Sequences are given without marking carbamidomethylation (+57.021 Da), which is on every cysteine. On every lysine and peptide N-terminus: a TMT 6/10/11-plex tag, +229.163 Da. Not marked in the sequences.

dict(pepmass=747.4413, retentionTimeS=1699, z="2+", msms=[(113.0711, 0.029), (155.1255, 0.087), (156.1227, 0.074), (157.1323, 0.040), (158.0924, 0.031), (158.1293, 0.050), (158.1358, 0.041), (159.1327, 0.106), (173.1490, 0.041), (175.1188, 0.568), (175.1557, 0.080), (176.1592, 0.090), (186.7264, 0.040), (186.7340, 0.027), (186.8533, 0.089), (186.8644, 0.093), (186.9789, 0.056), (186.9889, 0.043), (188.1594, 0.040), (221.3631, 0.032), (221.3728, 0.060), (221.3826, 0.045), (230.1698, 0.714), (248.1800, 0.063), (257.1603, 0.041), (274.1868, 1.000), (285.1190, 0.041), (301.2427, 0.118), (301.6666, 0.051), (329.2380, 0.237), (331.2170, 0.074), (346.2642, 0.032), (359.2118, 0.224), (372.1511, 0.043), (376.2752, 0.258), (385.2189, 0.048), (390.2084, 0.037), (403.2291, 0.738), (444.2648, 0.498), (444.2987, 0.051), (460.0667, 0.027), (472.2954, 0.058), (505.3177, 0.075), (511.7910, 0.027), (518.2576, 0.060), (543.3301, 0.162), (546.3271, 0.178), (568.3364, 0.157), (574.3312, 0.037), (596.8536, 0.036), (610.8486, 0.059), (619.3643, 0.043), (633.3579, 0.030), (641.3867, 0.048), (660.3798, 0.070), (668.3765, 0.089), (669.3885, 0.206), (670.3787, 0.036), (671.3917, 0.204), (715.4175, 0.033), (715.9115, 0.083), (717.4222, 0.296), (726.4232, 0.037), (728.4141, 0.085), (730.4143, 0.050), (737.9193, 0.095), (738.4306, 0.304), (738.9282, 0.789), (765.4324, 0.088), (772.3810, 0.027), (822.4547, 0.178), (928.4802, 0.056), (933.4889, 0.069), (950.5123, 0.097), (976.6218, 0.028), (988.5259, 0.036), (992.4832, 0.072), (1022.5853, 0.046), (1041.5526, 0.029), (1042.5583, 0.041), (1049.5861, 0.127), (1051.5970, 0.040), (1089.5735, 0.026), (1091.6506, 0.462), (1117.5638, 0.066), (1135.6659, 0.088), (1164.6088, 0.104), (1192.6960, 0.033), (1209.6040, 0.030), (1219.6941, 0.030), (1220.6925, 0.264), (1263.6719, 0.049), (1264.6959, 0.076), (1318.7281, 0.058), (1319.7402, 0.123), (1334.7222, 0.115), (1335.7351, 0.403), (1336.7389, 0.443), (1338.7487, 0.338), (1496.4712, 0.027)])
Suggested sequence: ELFKDEVR
Match confidence: firm
Mods: only the fixed ones
Formula: C62[13C]8H114N14[15N]2O19
Bond coverage: 7 of 7
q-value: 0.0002
Observed mass: 1492.868 Da
Order not shown by the fragments: none
Annotated peaks:
ion	m/z
y1	175.1188
y2	274.1868
y3	403.2291
y4	518.2576
y6	1022.5853
y6++	511.7910
y7	1135.6659
y7++	568.3364
b1	359.2118
b2	472.2954
b3	619.3643
b4	976.6218
b5	1091.6506
b5++	546.3271
b6	1220.6925
b6++	610.8486
b7++	660.3798
y1-NH3	158.0924
y2-NH3	257.1603
y3-H2O	385.2189
a1	331.2170
a2	444.2987
a6	1192.6960
prec-H2O++	738.4306
prec-NH3++	738.9282
whole tag	230.1698
Probable co-eluting peptide: VDVQGPYEK (2+), giving y1 376.2752, b2 444.2648, y2 505.3177, b3 543.3301, y3 668.3765, b4 671.3917, b5 728.4141, y4 765.4324, y5 822.4547, y6 950.5123, b7 988.5259, y7 1049.5861, b8 1117.5638, y8 1164.6088

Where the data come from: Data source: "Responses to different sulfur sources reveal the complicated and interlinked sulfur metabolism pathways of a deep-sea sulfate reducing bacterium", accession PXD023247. The analysed material came from Oceanidesulfovibrio marinus. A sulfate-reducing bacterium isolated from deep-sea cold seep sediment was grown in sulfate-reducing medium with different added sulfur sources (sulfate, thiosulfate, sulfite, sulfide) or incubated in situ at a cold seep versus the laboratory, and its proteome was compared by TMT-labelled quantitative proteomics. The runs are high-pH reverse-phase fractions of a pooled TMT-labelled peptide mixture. Sample conditions: run type: fraction series; strain: CS1; material: cells. Proteins were cut into peptides with trypsin. The measurements used Q Exactive Plus as the mass spectrometer and HCD for fragmentation.